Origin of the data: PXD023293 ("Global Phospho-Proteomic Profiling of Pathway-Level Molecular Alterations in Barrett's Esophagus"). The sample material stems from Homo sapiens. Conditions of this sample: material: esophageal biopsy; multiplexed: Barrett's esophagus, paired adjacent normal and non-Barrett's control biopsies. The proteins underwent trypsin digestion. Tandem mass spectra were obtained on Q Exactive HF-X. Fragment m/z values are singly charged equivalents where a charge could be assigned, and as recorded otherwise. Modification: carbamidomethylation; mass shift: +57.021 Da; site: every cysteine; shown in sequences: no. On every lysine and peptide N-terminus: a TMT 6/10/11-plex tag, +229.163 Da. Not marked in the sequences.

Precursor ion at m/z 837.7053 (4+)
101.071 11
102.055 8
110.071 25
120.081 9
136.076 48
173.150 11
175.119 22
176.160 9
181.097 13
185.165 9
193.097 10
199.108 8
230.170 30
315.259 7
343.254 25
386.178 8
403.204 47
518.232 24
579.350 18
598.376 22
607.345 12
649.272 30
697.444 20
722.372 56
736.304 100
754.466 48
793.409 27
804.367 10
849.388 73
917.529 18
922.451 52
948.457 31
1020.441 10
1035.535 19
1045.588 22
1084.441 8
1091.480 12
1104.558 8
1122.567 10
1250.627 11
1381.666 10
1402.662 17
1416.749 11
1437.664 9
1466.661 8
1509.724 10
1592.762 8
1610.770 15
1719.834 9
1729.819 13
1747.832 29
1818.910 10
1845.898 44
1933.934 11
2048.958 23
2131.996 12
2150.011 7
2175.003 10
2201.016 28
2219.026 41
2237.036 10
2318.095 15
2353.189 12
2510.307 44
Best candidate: TSQENISFETM[Oxidation]YDVLSTKPVLNK
P(correct): 60%
Close rivals: another sequence or form (40%)
Precursor neutral mass: 3346.792 Da
Assignments:
| m/z | ion |
|---|---|
| 2175.003 | b17-NH3 |
| 101.071 | immonium Q |
| 102.055 | immonium E |
| 120.081 | immonium F |
| 136.076 | immonium Y |
| 230.170 | whole tag |